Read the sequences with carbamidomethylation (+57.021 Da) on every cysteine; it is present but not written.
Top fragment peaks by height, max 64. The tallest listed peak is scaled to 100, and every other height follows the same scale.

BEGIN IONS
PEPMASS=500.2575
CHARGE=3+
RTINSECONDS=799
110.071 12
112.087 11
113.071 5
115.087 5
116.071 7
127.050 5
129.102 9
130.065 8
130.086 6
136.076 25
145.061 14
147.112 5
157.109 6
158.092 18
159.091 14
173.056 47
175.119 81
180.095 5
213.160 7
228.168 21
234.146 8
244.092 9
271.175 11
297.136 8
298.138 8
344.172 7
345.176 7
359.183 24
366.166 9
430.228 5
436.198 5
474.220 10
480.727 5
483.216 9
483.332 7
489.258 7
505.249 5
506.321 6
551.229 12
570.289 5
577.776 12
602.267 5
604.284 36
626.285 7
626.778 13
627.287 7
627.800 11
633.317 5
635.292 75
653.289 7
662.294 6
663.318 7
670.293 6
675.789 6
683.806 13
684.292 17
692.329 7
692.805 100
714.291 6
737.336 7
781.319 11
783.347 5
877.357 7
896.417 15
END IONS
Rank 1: unidentified

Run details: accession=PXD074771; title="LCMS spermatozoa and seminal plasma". Sample from Equus caballus. Sample conditions: material: seminal plasma. Proteins were proteolysed with trypsin. Spectra were acquired by HCD fragmentation; the instrument was Q Exactive HF.